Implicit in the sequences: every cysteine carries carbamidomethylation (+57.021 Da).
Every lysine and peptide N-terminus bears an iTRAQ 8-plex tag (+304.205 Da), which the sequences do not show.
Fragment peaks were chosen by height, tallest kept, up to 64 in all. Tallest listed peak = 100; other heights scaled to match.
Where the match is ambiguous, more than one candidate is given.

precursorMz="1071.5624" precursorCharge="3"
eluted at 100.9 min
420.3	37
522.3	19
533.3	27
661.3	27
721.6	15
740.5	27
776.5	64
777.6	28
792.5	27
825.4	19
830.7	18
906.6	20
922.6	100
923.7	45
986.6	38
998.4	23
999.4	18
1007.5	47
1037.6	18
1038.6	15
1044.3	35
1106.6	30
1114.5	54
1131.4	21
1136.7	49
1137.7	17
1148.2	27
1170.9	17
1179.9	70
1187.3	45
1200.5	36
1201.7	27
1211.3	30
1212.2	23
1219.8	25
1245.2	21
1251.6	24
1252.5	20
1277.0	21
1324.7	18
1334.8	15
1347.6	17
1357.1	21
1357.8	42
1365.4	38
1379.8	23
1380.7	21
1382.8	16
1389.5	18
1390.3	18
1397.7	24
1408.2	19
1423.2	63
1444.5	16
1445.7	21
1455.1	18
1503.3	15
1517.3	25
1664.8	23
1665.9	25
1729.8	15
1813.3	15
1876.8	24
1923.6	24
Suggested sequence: DIQDLKFGVEQDVDM(+31.99)VFASFIR - 0.40
Measured neutral mass: 3211.665 Da
Peaks accounted for:
b4 776.5
b15++ 1187.3
b1 420.3
b4 M+1 777.6
b2 533.3
y6 740.5
b3 or b6++ 661.3
y21++ 1397.7
y19++ 1277.0
y4 522.3
b19++ 1389.5

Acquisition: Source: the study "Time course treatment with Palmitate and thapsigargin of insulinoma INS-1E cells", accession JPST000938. In terms of species, the sample is from Rattus rattus. Conditions of this sample: material: INS-1E insulinoma cells; strain: INS-1E. Protein cleavage by trypsin. Tandem mass spectra were obtained on LTQ Orbitrap Velos by means of CID fragmentation. Low-resolution MS/MS; allow 0.5 m/z on fragment masses.